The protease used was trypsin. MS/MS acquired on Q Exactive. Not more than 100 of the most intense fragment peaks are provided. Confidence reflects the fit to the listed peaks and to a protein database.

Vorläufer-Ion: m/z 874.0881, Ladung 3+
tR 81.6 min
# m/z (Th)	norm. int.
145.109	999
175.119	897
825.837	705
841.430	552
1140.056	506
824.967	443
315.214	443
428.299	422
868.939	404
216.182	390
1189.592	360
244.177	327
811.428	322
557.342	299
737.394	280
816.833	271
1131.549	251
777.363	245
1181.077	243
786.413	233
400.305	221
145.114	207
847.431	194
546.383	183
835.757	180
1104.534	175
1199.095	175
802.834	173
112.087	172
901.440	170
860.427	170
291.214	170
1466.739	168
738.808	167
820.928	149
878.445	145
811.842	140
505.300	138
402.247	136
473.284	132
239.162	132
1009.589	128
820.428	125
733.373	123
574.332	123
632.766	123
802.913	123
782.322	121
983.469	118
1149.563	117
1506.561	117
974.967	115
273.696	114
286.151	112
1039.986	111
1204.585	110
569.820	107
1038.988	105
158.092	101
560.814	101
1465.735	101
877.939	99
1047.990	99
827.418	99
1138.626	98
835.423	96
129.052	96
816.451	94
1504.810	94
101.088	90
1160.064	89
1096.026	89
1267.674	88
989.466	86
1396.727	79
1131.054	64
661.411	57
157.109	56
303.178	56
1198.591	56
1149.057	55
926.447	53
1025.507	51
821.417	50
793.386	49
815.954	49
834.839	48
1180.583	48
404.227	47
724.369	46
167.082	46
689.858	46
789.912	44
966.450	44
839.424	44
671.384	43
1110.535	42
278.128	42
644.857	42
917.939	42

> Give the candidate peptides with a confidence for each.
(itraq4)-VALENDDRS(ph)EEEK(itraq4)YTAVQR
Chance of being right: 99%

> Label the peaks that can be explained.
Imm-R-NH3: 112.087
intact tag: 145.109
y1-H2O: 157.109
y1-NH3: 158.092
y1: 175.119
a1: 216.182
b1: 244.177
y2-NH3: 286.151
y2: 303.178
b2: 315.214
a3: 400.305
y3: 402.247
b3: 428.299
y4: 473.284
y7²⁺: 505.300
b4: 557.342
y8-H2O²⁺: 560.814
y8²⁺: 569.820
y5: 574.332
b5: 671.384
y10-H2O²⁺: 689.858
y11-H3PO4²⁺: 733.373
y6: 737.394
b6: 786.413
y12-H3PO4²⁺: 811.428
parent-H3PO4³⁺: 841.430
y13-H3PO4²⁺: 868.939
b7: 901.440
y14-H3PO4²⁺: 926.447
y15-H3PO4²⁺: 983.469
y7: 1009.589
b15-H3PO4²⁺: 1025.507
y16-H3PO4²⁺: 1047.990
y17-H3PO4²⁺: 1104.534
y8: 1138.626
y18-H3PO4²⁺: 1140.056
y9: 1267.674
y10: 1396.727
y11-H3PO4: 1465.735
y11-H3PO4 isotope: 1466.739

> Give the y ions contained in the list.
y1, y2, y3, y4, y5, y6, y7, y8, y9 and y10.

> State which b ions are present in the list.
b1, b2, b3, b4, b5, b6 and b7.

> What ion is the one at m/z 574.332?
The ion y5 gives the peak at m/z 574.332; it corresponds to the last 5 residues (TAVQR), charge 1+.